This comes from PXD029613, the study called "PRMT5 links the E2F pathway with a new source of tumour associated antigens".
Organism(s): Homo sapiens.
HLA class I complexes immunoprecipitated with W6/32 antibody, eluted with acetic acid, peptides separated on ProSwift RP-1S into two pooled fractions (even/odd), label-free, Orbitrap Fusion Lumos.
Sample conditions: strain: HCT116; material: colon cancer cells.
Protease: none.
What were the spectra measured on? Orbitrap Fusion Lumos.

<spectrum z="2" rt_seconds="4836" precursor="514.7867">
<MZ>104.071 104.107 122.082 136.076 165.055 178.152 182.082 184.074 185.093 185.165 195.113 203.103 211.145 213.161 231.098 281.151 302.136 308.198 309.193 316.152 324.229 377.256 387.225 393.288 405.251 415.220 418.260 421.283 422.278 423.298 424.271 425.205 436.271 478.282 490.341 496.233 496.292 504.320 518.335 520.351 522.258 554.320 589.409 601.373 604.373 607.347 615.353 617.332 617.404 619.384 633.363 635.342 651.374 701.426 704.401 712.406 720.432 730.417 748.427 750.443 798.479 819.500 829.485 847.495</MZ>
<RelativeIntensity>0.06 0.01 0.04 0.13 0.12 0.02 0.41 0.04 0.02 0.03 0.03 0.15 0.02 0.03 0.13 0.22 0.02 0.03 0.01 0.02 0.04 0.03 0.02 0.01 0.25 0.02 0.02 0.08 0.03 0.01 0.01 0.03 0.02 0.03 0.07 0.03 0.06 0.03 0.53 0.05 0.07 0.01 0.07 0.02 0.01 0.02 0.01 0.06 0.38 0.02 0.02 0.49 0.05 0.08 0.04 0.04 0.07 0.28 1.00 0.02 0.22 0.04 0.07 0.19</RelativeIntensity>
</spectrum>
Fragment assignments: y1 182.082 | y2 281.151 | y5 604.373 | y6 701.426 | y7 798.479 | b2 231.098 | b4 425.205 | b5 522.258 | b6 635.342 | b7 748.427 | b8 847.495 | b6-18 617.332 | b7-18 730.417 | b8-18 829.485 | a2 203.103 | a6 607.347 | a7 720.432 | a8 819.500 | int(LV-28) 185.165 | int(PP) 195.113 | int(PL) 211.145 | int(LV) 213.161 | int(PPL) 308.198 | int(PLL) 324.229 | int(PPPL) 405.251 | int(PPLL) 421.283 | int(PLLV) 423.298 | int(PPPLL) 518.335 | int(PPLLV) 520.351 | int(PPPLLV) 617.404 | Y immonium 136.076
Leading candidate: TEPPPLLVY - near certain
PTMs: none
Calculated mass: 1027.5590 Da
Precursor mass error: -0.1 ppm
Intensity explained: 83%
Backbone bonds with an ion: 7 of 8
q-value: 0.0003
Protein: Pre-mRNA-processing-splicing factor 8 (PRPF8, Q6P2Q9)
Observed mass: 1027.559 Da
Residues whose order the peaks leave open: T1-E2